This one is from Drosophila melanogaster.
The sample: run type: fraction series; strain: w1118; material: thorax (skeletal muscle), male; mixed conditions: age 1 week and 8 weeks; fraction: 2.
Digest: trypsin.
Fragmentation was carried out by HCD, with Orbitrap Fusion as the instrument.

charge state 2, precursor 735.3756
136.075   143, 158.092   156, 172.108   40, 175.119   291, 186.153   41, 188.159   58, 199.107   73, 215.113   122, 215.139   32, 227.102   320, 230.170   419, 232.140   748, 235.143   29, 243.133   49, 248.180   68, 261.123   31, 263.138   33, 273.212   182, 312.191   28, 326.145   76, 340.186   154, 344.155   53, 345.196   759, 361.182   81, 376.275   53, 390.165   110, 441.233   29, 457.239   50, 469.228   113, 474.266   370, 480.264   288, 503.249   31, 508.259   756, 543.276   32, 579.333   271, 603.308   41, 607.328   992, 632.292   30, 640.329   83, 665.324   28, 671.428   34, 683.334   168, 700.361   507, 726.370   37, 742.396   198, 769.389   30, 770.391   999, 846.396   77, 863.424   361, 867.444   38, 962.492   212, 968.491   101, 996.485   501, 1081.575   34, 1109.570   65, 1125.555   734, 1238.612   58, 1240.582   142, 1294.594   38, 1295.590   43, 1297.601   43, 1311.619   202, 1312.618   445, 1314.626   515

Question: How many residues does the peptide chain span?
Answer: 10 residues.

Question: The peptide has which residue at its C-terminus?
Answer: R, that is, arginine.

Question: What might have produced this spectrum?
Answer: (tmt)-DYVYPEIEGR, probability 99%

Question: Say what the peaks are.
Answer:
- 770.391: b4
- 607.328: b3
- 345.196: b1
- 508.259: b2
- 232.140: y2
- 1125.555: y9
- 700.361: y6
- 996.485: b6
- 230.170: cleaved tag
- 474.266: y4
- 863.424: y7
- 227.102: int PE
- 175.119: y1
- 480.264: a2
- 579.333: a3
- 962.492: y8
- 742.396: a4
- 683.334: y6-17
- 158.092: y1-17
- 340.186: int PEI
- 136.075: imm. Y
- 215.113: y2-17
- 469.228: int PEIE
- 390.165: int YPE
- 968.491: a6
- 361.182: y3
- 846.396: y7-17
- 199.107: int PE-28
- 1109.570: b7
- 1238.612: b8
- 344.155: y3-17
- 457.239: y4-17
- 243.133: int EI
- 603.308: y5
- 867.444: b5
- 726.370: p-18^2
- 1081.575: a7
- 263.138: int YV
- 215.139: int EI-28
- 261.123: int YP
- 503.249: int YPEI
- 235.143: int YV-28

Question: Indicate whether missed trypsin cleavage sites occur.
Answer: No.

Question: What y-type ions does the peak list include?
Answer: y1, y2, y3, y4, y5, y6, y7, y8 and y9.

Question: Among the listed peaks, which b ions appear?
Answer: b1, b2, b3, b4, b5, b6, b7 and b8.